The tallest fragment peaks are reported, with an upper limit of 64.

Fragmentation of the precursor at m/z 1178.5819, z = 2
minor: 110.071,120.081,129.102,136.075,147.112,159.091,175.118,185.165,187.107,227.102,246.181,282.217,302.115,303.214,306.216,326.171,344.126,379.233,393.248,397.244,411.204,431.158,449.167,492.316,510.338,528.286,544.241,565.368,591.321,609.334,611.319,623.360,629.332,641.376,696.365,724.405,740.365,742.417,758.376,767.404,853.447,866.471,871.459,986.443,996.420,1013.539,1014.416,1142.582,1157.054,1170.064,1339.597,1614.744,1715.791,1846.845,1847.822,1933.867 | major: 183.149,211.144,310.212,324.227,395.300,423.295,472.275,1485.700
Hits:
- LPIVSMTEPMDEFVASHPEVK (confidence 0.99)
Molecular formula: C105H166N24O33S2; Precursor mass error: +0.1 ppm; Share of listed intensity explained: 82%; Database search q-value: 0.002; Neutral mass: 2355.149 Da
Marked peaks:
| m/z | ion |
|---|---|
| 211.144 | b(2) |
| 472.275 | y(4) |
| 310.212 | internal PIV |
| 1485.700 | y(13) |
| 183.149 | a(2) |
| 324.227 | b(3) |
| 423.295 | b(4) |
| 395.300 | a(4) |
| 767.404 | y(7) |
| 397.244 | internal PIVS |
| 609.334 | y(5) |
| 696.365 | y(6) |
| 1715.791 | y(15) |
| 246.181 | y(2) |
| 492.316 | b(5)-H2O |
| 1933.867 | y(17) |
| 1142.582 | y(10) |
| 326.171 | internal PEV |
| 871.459 | b(8) |
| 724.405 | b(7)-H2O |
| 1614.744 | y(14) |
| 591.321 | y(5)-H2O |
| 227.102 | internal EP |
| 120.081 | imm F |
| 623.360 | b(6)-H2O |
| 853.447 | b(8)-H2O |
| 306.216 | b(3)-H2O |
| 866.471 | y(8) |
| 110.071 | imm H |
| 129.102 | y(1)-H2O |
| 1013.539 | y(9) |
| 528.286 | internal PIVSM |
| 147.112 | y(1) |
| 344.126 | internal PMD |
| 742.417 | b(7) |
| 1846.845 | y(16) |
| 629.332 | internal PIVSMT |
| 1170.064 | precursor-NH3²⁺ |
| 449.167 | internal SMTE |
| 187.107 | internal VS |

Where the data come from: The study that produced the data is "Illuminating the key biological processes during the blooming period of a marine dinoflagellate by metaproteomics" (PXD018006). The sample was obtained from Prorocentrum donghaiense. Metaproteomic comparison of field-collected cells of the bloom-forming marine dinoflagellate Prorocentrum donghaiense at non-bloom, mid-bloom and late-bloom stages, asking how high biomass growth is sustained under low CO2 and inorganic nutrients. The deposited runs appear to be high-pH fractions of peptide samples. Sample conditions: material: cells (field phytoplankton); setting: coastal sea, dinoflagellate bloom area; extract: tryptic peptides, high-pH reversed-phase fraction. Peptides were produced with trypsin as the protease. Fragment spectra were generated by HCD and measured on Q Exactive HF.